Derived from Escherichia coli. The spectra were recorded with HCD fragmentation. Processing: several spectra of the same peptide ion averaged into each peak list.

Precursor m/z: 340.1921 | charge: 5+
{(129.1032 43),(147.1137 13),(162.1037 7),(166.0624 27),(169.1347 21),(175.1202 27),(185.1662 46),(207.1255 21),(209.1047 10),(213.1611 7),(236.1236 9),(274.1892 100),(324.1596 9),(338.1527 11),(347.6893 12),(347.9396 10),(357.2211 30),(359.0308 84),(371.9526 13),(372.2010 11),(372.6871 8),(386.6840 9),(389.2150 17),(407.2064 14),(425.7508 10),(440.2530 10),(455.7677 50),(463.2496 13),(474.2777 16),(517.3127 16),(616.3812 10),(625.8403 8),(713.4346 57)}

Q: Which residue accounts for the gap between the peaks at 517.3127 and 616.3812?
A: The interval measures 99.0685 and matches valine (V), residue mass 99.0684.

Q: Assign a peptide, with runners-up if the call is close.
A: LVPHATMPHPVKDVR (almost certain, 99%)

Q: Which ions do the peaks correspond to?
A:
175.1202,y1
185.1662,a2
209.1047,internal HA
213.1611,b2
274.1892,y2
357.2211,y6²⁺
389.2150,y3
407.2064,internal PHAT
425.7508,y7²⁺
440.2530,internal PVKD
463.2496,y12³⁺
474.2777,y8²⁺
517.3127,y4
616.3812,y5
625.8403,y11²⁺
713.4346,y6

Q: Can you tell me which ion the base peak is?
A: m/z 274.1892 is labelled y2, which refers to the last 2 residues (VR), charge 1+.

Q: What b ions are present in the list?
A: b2.